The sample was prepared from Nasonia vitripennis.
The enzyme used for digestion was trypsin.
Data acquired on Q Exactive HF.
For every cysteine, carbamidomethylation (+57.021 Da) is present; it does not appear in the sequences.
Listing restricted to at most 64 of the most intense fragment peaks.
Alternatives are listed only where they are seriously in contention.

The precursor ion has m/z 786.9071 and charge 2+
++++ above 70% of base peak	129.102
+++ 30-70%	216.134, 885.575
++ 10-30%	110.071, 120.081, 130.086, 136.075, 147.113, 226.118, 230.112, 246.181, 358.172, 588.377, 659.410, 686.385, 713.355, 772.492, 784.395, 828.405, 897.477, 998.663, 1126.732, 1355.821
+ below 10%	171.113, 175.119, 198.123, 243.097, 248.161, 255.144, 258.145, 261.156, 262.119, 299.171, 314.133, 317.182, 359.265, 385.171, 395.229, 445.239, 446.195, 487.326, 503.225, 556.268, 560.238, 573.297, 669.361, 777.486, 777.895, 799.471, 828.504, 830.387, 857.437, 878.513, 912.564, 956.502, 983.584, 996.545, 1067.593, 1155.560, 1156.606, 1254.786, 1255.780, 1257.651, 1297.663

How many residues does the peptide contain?
15 residues.

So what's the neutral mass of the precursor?
1571.800 Da = 2 × (m/z − 1.00728).

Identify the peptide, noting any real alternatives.
1. QFTEAVLAPEGTPGR - 99%

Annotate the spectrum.
* 175.119 = y1 +R
* 713.355 = y7
* 784.395 = y8 +A
* 897.477 = y9 +L
* 996.545 = y10 +V
* 1067.593 = y11 +A
* 1297.663 = y13 +TE
* 560.238 = b5-NH3
* 777.895 = parent-H2O^2+
* 120.081 = imm. F
Probable co-eluting peptide: SKTQQILLATQLVK (2+), giving y1 147.113, b2 216.134, y2 246.181, b3 317.182, y3 359.265, b4 445.239, y4 487.326, b5 573.297, y6 659.410, b6 686.385, y7 772.492, b7 799.471, y8 885.575, b9 983.584, y9 998.663, y12 1355.821